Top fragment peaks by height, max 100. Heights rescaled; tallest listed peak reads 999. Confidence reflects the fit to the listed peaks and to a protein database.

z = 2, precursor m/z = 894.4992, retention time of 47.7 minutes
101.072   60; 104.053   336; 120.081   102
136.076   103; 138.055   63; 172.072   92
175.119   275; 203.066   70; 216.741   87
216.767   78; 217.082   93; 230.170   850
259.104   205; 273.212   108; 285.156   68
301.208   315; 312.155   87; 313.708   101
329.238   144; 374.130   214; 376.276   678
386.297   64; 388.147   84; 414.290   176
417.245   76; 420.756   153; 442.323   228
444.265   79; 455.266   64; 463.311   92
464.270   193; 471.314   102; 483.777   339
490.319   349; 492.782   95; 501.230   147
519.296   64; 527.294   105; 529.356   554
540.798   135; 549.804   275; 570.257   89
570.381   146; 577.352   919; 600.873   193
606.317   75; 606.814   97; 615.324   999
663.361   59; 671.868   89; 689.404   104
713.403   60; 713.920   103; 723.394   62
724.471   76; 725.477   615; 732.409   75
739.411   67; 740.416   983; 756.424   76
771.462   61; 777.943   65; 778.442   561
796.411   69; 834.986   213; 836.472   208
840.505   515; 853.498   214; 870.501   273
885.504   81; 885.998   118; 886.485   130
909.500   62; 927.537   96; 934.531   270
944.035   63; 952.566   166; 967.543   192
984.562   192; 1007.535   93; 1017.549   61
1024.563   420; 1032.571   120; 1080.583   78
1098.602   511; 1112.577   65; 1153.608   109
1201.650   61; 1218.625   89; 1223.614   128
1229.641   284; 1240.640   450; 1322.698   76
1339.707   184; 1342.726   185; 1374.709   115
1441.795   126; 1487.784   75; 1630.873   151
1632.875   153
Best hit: [+229.1629]-AIGVSNFNPLQ[+0.9840]IER (prob. 0.65) / something unlisted (prob. 0.35)
Neutral mass: 1786.984 Da
Ions assigned:
| m/z | ion |
|---|---|
| 230.170 | intact tag |
| 301.208 | b1+ |
| 175.119 | y1+ |
| 414.290 | b2+ |
| 570.381 | b4+ |
| 1032.571 | b8+ |
| 885.998 | precursor-NH3++ |
| 1374.709 | y12+ |
| 273.212 | a1+ |
| 120.081 | Imm-F |
| 471.314 | b3+ |
| 1218.625 | y10+ |
| 885.504 | precursor-H2O++ |
| 417.245 | y3+ |
| 756.424 | y6+ |
| 1487.784 | y13+ |
| 739.411 | y6-NH3+ |
| 1112.577 | b9-NH3+ |
| 386.297 | a2+ |
| 771.462 | b6+ |
| 1017.549 | y8+ |

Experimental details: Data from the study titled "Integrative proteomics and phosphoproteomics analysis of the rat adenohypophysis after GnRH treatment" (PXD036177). The sample material stems from Rattus norvegicus. The sample: material: adenohypophysis; multiplexed conditions: negative control and GnRH (gonadorelin) treated. Protease for the digest: trypsin. MS2 spectra: HCD, acquired on Q Exactive HF.